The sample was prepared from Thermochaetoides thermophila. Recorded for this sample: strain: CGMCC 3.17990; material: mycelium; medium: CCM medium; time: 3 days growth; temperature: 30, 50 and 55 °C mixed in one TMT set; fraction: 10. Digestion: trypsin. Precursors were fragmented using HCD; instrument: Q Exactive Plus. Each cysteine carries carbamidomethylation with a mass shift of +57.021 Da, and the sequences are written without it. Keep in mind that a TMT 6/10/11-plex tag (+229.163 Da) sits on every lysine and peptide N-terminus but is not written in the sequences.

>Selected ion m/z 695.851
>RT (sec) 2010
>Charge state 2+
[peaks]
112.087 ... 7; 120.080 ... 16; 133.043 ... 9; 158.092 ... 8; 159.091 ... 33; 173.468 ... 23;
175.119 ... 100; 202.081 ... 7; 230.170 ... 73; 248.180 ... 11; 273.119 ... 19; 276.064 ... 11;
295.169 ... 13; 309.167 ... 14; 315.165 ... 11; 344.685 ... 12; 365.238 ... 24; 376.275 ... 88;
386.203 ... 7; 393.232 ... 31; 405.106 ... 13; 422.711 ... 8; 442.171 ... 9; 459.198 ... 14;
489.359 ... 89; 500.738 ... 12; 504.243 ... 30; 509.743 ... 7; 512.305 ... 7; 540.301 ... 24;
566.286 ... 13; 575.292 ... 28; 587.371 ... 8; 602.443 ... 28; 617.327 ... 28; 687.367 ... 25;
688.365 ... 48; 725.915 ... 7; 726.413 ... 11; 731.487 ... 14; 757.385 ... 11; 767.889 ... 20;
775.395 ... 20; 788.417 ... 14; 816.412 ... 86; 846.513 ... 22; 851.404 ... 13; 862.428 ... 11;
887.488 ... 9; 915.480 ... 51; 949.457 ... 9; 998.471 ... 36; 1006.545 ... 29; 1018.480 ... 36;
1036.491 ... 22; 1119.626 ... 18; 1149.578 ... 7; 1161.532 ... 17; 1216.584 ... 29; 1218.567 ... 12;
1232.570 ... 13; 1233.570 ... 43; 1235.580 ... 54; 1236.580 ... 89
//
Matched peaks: y1+ (175.12), y4+ (575.29), y6+ (851.40), y7+ (998.47), b1+ (393.23), b2+ (540.30), b3+ (687.37), b4+ (816.41), b5+ (915.48), b7+ (1216.58), y1-NH3+ (158.09), y2-NH3+ (273.12), y3-NH3+ (459.20), a1+ (365.24), a2+ (512.31), a4+ (788.42), a5+ (887.49), R-NH3 immonium (112.09), F immonium (120.08), W immonium (159.09), intact tag (230.17)
Plausible peptides:
* YFFEVWDR - 99%
Modifications: only the fixed ones; Formula: C66[13C]4H92N13[15N]O16; Calculated mass: 1389.6920 Da; Share of listed intensity explained: 40%; Bond coverage: 6 of 7; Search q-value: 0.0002; Protein's organism: Chaetomium thermophilum; Precursor neutral mass: 1389.687 Da